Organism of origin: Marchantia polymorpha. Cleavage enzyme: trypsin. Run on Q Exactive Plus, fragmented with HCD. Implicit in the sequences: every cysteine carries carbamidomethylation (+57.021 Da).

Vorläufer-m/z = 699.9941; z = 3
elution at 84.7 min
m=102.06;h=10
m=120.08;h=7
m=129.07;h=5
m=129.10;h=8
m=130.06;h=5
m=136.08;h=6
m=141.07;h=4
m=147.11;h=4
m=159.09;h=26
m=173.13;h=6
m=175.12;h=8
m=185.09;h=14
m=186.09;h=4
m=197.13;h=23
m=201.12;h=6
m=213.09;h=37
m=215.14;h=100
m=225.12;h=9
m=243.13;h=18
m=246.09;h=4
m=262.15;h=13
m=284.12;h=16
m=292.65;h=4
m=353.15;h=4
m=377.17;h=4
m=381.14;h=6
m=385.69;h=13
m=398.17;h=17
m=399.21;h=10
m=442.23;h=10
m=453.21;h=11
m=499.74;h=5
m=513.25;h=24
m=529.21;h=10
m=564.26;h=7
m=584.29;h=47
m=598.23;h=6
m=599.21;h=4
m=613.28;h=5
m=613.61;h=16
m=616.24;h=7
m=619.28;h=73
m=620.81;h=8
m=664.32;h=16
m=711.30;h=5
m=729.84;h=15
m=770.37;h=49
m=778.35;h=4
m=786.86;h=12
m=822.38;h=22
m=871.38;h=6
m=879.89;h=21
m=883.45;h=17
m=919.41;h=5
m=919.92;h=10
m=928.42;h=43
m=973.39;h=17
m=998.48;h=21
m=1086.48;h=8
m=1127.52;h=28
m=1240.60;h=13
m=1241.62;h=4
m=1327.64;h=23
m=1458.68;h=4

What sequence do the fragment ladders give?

With a charge of 3+, the precursor at m/z 699.9941 amounts to 2096.960 Da as a neutral molecule.

Start at 19.018 (water plus a proton) and follow the y series from the C-terminus:
y1 175.12: +156.10 = R
y2 262.15: +87.03 = S
y3 399.21: +137.06 = H
y4 513.25: +114.04 = N
y5 584.29: +71.04 = A
y6 770.37: +186.08 = W
y7 883.45: +113.08 = L/I
y8 998.48: +115.03 = D
y9 1127.52: +129.04 = E
y10 1240.60: +113.08 = L/I
y11 1327.64: +87.04 = S
y12 1458.68: +131.04 = M
Gap from the last y ion to MH+: 639.29 = a gap that this step does not resolve

These steps get as far as <gap 639.29>MSLEDLWANHSR, leaving the gaps open. Each L may be isoleucine.

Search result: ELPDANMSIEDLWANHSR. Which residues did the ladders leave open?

Gap 639.29 -> ELPDAN (639.286)
Whole peptide: calculated 2096.959 Da, measured 2096.960.

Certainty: 99%
Ions assigned: 175.12 (y1), 262.15 (y2), 399.21 (y3), 513.25 (y4), 584.29 (y5), 292.65 (y5^2), 770.37 (y6), 385.69 (y6^2), 883.45 (y7), 442.23 (y7^2), 998.48 (y8), 499.74 (y8^2), 1127.52 (y9), 564.26 (y9^2), 1240.60 (y10), 620.81 (y10^2), 1327.64 (y11), 664.32 (y11^2), 1458.68 (y12), 729.84 (y12^2), 786.86 (y13^2), 822.38 (y14^2), 879.89 (y15^2), 928.42 (y16^2), 619.28 (y16^3), 243.13 (b2), 377.17 (y6-NH3^2), 778.35 (y13-NH3^2), 871.38 (y15-NH3^2), 919.41 (y16-H2O^2), 919.92 (y16-NH3^2), 225.12 (b2-H2O), 102.06 (a1), 215.14 (a2), 173.13 (internal SI-CO), 185.09 (internal PD-CO), 186.09 (internal AN), 201.12 (internal SI), 213.09 (internal PD), 246.09 (internal NM), 284.12 (internal PDA), 398.17 (internal PDAN), 529.21 (internal PDANM), 616.24 (internal PDANMS), 159.09 (Imm-W)